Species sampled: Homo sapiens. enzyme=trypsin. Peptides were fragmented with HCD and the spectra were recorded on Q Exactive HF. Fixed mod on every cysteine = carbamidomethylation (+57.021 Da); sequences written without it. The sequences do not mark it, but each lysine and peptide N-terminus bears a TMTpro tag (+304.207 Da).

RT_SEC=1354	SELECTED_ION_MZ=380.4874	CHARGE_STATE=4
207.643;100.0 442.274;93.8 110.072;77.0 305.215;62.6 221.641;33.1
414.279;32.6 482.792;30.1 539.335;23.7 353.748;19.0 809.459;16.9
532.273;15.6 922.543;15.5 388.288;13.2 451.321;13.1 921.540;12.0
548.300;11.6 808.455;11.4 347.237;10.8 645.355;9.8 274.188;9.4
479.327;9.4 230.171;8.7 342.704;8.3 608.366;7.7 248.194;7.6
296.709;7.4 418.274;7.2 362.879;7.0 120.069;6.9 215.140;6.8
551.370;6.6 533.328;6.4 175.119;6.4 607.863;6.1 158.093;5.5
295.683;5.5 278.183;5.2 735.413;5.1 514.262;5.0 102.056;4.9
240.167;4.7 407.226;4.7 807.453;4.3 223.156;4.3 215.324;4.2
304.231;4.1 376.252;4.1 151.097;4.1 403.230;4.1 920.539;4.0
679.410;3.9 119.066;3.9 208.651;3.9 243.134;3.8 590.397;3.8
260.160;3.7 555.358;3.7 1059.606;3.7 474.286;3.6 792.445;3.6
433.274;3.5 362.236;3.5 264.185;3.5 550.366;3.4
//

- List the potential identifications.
  HIEEVRK - 0.99

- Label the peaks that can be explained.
  y1 +K (451.321); y3²⁺ +VR (353.748); y4²⁺ +E (418.274); y5²⁺ +E (482.792); y6²⁺ +I (539.335); b1 +H (442.274); b1²⁺ (221.641); b2 +I (555.358); b2²⁺ (278.183); b3²⁺ +E (342.704); b4²⁺ +E (407.226); y2-NH3 (590.397); a1 (414.279); internal IE-CO (215.140); internal IE (243.134); internal EEVR (514.262); E immonium (102.056); H immonium (110.072); intact tag (305.215)

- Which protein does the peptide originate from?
  Stathmin (STMN1, P16949), residues 129 to 135.

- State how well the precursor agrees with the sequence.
  We calculate m/z 380.4867, so the error is +2.0 ppm.

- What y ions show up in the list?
  y1, y3, y4, y5 and y6.